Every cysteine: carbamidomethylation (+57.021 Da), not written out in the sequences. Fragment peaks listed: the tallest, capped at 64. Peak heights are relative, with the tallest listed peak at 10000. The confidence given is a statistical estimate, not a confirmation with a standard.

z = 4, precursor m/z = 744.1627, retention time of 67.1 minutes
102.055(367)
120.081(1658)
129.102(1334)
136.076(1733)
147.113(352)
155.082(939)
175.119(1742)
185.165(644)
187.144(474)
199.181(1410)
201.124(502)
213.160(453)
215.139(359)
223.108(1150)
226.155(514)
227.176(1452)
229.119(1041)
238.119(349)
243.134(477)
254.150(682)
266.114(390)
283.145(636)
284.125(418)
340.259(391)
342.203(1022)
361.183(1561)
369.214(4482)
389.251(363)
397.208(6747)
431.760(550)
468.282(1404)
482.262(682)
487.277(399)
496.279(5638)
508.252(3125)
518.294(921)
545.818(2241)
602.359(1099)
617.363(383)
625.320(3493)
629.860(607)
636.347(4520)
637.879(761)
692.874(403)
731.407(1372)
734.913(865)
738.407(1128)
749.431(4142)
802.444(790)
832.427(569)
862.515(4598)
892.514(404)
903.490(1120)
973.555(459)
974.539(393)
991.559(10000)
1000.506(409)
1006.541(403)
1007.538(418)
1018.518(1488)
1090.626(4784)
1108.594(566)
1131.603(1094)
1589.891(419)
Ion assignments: 175.119 y1 +R; 389.251 y3 +TL; 518.294 y4 +E; 617.363 y5 +V; 731.407 y6 +N; 802.444 y7 +A; 903.490 y8 +T; 1018.518 y9 +D; 1131.603 y10 +L; 692.874 y13++ +PGV; 227.176 b2 +LL; 340.259 b3 +L; 1589.891 b15; 1000.506 y9-H2O; 629.860 b12-H2O++; 199.181 a2; 102.055 Imm-E
Rank 1: LLLLDLSHNGLSALEPGVLDTANVETLR, 0.90
Mods: none
Molecular formula: C131H221N35O43
Monoisotopic mass: 2972.6183 Da
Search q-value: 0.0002
Measured neutral mass: 2972.622 Da
Stretches of unproven order: L4-E15, P16-V18, T26-L27

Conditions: The protease used was trypsin. Data were collected on Q Exactive HF-X.